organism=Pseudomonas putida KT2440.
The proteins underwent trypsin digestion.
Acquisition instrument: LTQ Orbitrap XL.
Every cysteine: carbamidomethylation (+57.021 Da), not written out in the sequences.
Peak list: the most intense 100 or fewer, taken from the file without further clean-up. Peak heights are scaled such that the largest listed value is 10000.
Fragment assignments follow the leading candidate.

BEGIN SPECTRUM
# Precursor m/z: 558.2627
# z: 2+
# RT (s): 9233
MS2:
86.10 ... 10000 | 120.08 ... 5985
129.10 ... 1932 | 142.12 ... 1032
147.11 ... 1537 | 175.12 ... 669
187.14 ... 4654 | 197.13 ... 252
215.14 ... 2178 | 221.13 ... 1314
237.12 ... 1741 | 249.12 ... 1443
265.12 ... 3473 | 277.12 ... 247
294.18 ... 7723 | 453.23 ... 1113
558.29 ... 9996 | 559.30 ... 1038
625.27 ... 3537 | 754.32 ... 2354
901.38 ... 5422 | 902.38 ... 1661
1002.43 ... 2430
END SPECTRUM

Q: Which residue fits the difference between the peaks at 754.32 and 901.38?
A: Spacing 147.06 -> phenylalanine (F), residue mass 147.07.

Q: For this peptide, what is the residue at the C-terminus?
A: Residue: arginine (R).

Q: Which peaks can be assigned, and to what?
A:
86.10: immonium L/I
120.08: immonium F
175.12: y1
187.14: a2
197.13: b2-H2O
215.14: b2
221.13: TF-CO internal
249.12: TF internal
277.12: FE internal
453.23: y3
625.27: y5
754.32: y6
901.38: y7
902.38: y7 isotope
1002.43: y8

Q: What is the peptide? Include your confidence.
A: ITFEGDFMR (very strong)

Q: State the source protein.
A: Metal-pseudopaline receptor CntO (PP_3155, Q88I46), residues 249 to 257.

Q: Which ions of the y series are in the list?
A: y1, y3, y5, y6, y7 and y8.

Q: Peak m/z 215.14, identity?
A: Ion: b2. m/z: 215.14. Corresponds to the first 2 residues (IT), charge 1+.

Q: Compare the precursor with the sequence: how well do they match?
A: Error in ppm: -0.8 (calculated m/z 558.2631).